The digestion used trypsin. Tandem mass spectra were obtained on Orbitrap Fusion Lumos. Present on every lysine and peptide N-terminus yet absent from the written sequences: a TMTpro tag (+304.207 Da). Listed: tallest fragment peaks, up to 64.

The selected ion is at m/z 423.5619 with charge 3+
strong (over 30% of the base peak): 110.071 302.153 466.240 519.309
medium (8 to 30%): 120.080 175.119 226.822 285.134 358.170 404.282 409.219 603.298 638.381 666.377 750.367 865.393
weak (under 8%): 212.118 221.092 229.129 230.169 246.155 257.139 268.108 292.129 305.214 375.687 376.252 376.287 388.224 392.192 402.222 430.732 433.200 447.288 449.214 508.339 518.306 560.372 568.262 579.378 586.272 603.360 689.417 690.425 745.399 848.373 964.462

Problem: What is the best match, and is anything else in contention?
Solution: VDFHGYAR, 0.99

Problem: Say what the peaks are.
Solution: 110.071 is immonium H; 120.080 is immonium F; 175.119 is y1; 221.092 is int(GY); 229.129 is y2-NH3; 246.155 is y2; 257.139 is int(FH-CO); 285.134 is int(FH); 292.129 is int(GYA); 302.153 is y5++; 305.214 is tag ion; 375.687 is y6++; 376.287 is a1; 392.192 is y3-NH3; 402.222 is b4++; 404.282 is b1; 409.219 is y3; 430.732 is b5++; 433.200 is y7++; 449.214 is y4-NH3; 466.240 is y4; 519.309 is b2; 586.272 is y5-NH3; 603.298 is y5; 638.381 is a3; 666.377 is b3; 750.367 is y6; 848.373 is y7-NH3; 865.393 is y7

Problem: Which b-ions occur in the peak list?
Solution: b1, b2, b3, b4 and b5.

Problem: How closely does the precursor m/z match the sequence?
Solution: The expected m/z is 423.5617, making the error +0.4 ppm.

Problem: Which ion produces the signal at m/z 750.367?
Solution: Peak m/z 750.367 -> y6: the last 6 residues (FHGYAR), charge 1+.